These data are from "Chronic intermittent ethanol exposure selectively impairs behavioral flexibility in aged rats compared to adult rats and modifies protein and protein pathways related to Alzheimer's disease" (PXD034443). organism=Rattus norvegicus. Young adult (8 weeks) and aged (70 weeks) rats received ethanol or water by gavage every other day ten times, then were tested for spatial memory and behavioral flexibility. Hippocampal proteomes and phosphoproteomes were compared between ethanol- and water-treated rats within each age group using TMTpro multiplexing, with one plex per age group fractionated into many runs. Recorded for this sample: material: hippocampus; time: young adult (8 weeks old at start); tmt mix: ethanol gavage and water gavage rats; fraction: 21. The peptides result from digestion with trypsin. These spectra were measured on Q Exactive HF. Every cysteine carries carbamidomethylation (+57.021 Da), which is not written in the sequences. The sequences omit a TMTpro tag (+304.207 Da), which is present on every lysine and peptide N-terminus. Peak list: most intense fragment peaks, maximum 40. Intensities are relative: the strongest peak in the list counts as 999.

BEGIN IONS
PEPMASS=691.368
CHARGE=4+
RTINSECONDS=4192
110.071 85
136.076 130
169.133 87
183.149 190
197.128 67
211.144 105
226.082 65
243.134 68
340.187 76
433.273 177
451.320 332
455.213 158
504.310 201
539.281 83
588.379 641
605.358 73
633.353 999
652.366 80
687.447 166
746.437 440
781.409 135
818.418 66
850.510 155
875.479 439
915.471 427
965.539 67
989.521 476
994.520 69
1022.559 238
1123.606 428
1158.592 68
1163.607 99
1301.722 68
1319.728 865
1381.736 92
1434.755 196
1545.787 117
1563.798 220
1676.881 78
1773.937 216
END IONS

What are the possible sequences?
QAEIENPLEDPVTGDYVHK (high, 99%)

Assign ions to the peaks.
633.35 (b3) | 1319.73 (y9) | 588.38 (y2) | 989.52 (b6) | 746.44 (b4) | 875.48 (b5) | 1123.61 (y7) | 451.32 (y1) | 1022.56 (y6) | 1563.80 (y11) | 1773.94 (y13) | 504.31 (b2) | 1434.76 (y10) | 183.15 (int(PL-CO)) | 433.27 (b1) | 687.45 (y3) | 455.21 (int(PLED)) | 850.51 (y4) | 136.08 (imm. Y) | 1545.79 (y11-H2O) | 211.14 (int(PL)) | 1381.74 (p²⁺) | 169.13 (int(PV-CO)) | 110.07 (imm. H) | 1676.88 (y12) | 340.19 (int(PLE)) | 605.36 (a3) | 1301.72 (y9-H2O) | 243.13 (int(EI)) | 965.54 (y5) | 197.13 (int(PV))

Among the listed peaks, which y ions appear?
y1, y2, y3, y4, y5, y6, y7, y9, y10, y11, y12 and y13.

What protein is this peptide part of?
V-type proton ATPase 116 kDa subunit a 1 (Atp6v0a1, P25286), residues 199 to 217.